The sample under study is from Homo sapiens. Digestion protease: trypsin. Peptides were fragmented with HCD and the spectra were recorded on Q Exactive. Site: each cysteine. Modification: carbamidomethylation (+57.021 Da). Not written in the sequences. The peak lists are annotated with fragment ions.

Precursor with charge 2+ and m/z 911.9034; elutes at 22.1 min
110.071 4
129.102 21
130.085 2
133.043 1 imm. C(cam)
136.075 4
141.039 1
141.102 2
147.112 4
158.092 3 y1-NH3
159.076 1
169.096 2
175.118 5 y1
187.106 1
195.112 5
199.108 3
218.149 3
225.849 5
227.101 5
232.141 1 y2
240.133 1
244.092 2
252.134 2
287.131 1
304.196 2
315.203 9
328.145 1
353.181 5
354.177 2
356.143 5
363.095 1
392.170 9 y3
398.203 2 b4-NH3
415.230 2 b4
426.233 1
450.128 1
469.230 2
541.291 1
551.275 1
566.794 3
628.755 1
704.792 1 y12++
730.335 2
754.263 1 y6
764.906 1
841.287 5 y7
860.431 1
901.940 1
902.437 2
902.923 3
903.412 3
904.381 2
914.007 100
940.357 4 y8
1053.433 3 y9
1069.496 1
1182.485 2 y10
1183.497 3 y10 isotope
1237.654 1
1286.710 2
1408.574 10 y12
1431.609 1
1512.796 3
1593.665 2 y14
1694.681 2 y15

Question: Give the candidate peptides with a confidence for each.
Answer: KTGQPEELVSCSDCGR (99%)

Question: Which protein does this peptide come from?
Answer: Zinc finger protein ubi-d4 (DPF2, Q92785), residues 285 to 300.

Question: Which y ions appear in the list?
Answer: y1, y2, y3, y6, y7, y8, y9, y10, y12, y14 and y15.

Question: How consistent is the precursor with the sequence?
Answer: A theoretical m/z of 911.9066 puts the error at -3.5 ppm.